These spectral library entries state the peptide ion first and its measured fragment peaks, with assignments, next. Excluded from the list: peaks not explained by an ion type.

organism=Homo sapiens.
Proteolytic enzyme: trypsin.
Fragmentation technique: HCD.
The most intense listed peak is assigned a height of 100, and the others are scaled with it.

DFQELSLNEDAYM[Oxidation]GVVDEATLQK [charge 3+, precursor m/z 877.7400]
1. 101.072  38 [immonium Q]
2. 102.056  10 [immonium E]
3. 120.081  61 [immonium F]
4. 129.102  35 [y1-H2O]
5. 130.086  18 [y1-NH3]
6. 136.076  100 [immonium Y]
7. 147.113  30 [y1]
8. 173.128  10 [int. LS-CO]
9. 187.144  17 [int. TL-CO]
10. 197.128  16 [int. TL-H2O]
11. 201.124  13 [int. LS]
12. 205.065  13 [int. M[Oxidation]G]
13. 215.103  9 [int. VD]
14. 215.139  22 [int. TL]
15. 228.134  18 [int. LN]
16. 235.108  46 [a2]
17. 242.150  13 [int. LQ]
18. 243.134  8 [int. EL]
19. 244.094  12 [int. NE]
20. 257.161  14 [y2-H2O]
21. 258.108  29 [int. QE]
22. 258.144  19 [y2-NH3]
23. 263.103  19 [b2]
24. 275.171  15 [y2]
25. 276.134  15 [int. FQ]
26. 304.132  14 [int. M[Oxidation]GV]
27. 343.197  9 [int. TLQ]
28. 359.120  10 [int. NED]
29. 371.189  6 [int. QEL]
30. 388.255  11 [y3]
31. 391.160  17 [b3]
32. 489.302  14 [y4]
33. 520.202  23 [b4]
34. 560.337  10 [y5]
35. 633.286  10 [b5]
36. 689.374  11 [y6]
37. 804.412  25 [y7]
38. 903.477  48 [y8]
39. 1059.579  21 [y10]
Posterior probability: 99%